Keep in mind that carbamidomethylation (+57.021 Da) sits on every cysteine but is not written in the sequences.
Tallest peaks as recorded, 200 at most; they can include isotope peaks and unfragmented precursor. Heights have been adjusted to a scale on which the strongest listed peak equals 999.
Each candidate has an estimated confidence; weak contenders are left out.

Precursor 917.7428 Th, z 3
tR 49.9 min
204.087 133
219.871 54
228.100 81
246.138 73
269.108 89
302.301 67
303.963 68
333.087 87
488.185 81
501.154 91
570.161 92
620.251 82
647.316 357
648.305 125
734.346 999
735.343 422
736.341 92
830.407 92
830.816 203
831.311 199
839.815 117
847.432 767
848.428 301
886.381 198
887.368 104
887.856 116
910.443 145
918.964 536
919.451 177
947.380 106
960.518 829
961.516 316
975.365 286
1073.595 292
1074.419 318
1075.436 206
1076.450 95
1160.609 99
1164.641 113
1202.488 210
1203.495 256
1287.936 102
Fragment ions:
ion	m/z
y(6)	647.316
y(7) +S	734.346
y(8) +I	847.432
y(9) +L	960.518
y(10) +I	1073.595
b(2) +MH	269.108
b(7)	975.365
b(7)^2+	488.185
b(8) +V	1074.419
b(9) +Q	1202.488
b(14)^2+	839.815
y(8)-NH3	830.407
b(14)-H2O^2+	830.816
b(15)-NH3^2+	887.856
int(GCD)	333.087
y(7) M+1	735.343
y(7) M+2	736.341
b(14)-H2O^2+ M+1	831.311
y(8) M+1	848.428
y(9) M+1	961.516
b(9) M+1	1203.495
Peptide matches:
  MHFHDCFVQGCDGSILISGANTER (confidence 0.90)
Elemental formula: C115H175N35O38S3 | Theoretical neutral mass: 2750.1999 Da | Precursor error: +2.4 ppm | Matched intensity: 70% | Measured neutral mass: 2750.207 Da | Order not fixed by the main ion series: M1-H2, F3-F7, G10-S14, G19-R24

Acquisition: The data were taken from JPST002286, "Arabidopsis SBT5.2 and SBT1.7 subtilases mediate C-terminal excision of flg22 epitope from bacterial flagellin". Sample details: organism: Arabidopsis thaliana; strain: Columbia; material: submerged culture medium; genotype: wild type; medium: B5 liquid medium with 1% sucrose; extract: Lys-C/trypsin digest. Enzymatic digestion was performed using trypsin. The peptide ions were fragmented by HCD; the mass spectrometer was Q Exactive.